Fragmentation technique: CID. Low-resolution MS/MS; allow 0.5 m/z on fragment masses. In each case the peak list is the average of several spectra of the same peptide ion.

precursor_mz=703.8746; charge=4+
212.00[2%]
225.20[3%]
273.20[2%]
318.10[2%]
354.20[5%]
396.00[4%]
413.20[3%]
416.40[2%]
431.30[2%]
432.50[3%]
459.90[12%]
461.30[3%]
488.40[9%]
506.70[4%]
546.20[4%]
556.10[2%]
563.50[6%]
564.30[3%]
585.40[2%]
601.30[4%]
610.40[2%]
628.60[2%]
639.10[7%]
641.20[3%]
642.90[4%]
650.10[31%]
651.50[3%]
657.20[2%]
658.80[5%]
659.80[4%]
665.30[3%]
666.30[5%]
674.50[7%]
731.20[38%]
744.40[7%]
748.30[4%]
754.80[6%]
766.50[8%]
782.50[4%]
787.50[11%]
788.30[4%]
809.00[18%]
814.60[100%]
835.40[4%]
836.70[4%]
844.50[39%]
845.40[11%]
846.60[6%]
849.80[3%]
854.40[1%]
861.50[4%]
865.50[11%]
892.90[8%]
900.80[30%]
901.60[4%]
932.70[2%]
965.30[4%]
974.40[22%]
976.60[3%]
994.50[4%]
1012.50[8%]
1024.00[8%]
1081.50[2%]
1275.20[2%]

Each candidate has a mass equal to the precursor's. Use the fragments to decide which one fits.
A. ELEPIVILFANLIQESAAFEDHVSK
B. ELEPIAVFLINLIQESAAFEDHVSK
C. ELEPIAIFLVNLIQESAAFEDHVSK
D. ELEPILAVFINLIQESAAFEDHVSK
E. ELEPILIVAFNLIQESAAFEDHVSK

ELEPILAVFINLIQESAAFEDHVSK, candidate D. Totals of matched b and y ions: 14 for A, 18 for B, 16 for C, 22 for D and 14 for E.

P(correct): 99%
Annotation: {"y7": 861.50, "y7++": 431.30, "y12++": 674.50, "y13++": 731.20, "y14++": 787.50, "y15++": 844.50, "y16++": 900.80, "y17++": 974.40, "y17+++": 650.10, "y18++": 1024.00, "y22+++": 814.60, "b7": 766.50, "b8": 865.50, "b9": 1012.50, "b18++": 976.60, "b2-H2O": 225.20, "b3-H2O": 354.20, "b9-H2O": 994.50}